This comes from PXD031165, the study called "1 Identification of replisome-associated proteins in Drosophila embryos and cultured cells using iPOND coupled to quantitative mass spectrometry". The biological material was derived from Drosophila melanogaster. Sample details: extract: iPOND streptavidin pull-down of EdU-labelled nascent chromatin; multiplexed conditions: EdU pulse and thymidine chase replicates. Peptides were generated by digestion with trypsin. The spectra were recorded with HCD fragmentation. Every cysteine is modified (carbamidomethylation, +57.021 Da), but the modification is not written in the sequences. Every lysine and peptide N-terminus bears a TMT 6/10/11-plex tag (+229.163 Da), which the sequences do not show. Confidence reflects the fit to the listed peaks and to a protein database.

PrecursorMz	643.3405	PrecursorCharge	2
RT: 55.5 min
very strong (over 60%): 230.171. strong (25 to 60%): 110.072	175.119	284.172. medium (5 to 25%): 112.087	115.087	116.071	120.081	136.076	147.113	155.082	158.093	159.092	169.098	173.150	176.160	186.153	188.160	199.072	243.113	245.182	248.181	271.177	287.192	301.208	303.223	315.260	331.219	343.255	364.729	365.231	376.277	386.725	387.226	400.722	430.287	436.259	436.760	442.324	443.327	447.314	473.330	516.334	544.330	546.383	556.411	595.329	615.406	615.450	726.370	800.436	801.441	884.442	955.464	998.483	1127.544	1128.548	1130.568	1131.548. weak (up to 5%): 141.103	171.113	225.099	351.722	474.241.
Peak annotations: 175.12 y1; 955.46 y8; 331.22 b1; 595.33 b3; 726.37 b4; 884.44 b6; 998.48 b7; 158.09 y1-NH3; 271.18 y2-NH3; 303.22 a1; 112.09 R-NH3 immonium; 136.08 Y immonium; 230.17 whole tag
Ranked matches: {"TYTMTGNLR": "99%"}
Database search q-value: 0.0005
Organism: Drosophila melanogaster
Order not shown by the fragments: Y2-T3, T5-G6